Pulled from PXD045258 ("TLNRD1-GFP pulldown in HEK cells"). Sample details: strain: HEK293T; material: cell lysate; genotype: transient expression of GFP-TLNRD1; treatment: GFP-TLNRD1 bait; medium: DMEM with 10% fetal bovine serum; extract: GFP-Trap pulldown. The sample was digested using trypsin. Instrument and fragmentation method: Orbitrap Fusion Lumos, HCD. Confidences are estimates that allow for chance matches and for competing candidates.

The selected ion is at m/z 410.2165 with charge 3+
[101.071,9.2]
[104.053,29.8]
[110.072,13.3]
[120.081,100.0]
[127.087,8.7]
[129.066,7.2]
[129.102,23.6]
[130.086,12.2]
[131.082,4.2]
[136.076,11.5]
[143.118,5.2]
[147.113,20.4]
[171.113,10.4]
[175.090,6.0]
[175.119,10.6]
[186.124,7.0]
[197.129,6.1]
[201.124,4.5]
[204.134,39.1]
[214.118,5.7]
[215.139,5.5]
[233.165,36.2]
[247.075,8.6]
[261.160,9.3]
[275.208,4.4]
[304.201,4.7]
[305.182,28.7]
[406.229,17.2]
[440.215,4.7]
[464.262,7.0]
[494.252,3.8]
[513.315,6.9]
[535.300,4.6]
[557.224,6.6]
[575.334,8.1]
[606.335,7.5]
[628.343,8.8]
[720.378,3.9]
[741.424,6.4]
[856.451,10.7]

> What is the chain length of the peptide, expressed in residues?
The peptide has 11 residues.

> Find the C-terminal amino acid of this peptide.
Lysine, written K.

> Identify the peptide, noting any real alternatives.
LGAMDIDTHKK [near certain]

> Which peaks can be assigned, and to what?
147.113 = y1, 275.208 = y2, 513.315 = y4, 628.343 = y5, 741.424 = y6, 856.451 = y7, 494.252 = y8 2+, 171.113 = b2, 129.102 = y1-H2O, 130.086 = y1-NH3, 143.118 = a2, 104.053 = immonium M, 110.072 = immonium H